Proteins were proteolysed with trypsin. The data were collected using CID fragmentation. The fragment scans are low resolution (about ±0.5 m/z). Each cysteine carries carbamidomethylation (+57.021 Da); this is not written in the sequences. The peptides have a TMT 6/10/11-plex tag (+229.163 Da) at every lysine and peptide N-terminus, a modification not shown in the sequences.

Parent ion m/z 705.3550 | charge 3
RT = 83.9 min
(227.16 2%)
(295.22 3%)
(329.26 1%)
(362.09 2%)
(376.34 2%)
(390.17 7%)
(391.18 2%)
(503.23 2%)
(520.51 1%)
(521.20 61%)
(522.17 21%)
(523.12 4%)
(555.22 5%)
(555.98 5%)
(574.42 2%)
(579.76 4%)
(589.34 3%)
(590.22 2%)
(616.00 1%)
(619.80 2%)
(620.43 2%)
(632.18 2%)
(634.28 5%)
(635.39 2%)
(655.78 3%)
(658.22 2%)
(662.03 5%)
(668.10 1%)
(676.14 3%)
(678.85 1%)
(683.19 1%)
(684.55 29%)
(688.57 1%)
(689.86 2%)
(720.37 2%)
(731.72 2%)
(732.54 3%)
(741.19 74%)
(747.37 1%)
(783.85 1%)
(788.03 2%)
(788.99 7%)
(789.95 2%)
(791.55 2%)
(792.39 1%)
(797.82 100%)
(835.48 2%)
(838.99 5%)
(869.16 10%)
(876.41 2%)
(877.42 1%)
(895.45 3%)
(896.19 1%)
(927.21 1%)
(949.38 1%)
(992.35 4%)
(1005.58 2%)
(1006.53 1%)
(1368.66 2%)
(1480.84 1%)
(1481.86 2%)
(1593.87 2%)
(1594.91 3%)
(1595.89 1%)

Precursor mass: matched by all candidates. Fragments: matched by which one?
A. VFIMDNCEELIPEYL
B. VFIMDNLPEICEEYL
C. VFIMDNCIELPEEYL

Candidate A, VFIMDNCEELIPEYL. Compare the matched b and y ions: 13 for A, 6 for B and 7 for C.

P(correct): 99%
Peak assignments: y4-H2O = 503.23, y4 = 521.20, y4 isotope = 522.17, b7++ = 555.22, b3 = 589.34, b8++ = 619.80, y5 = 634.28, y5 isotope = 635.39, b9++ = 684.55, b4 = 720.37, b10++ = 741.19, b11++ = 797.82, y7 = 876.41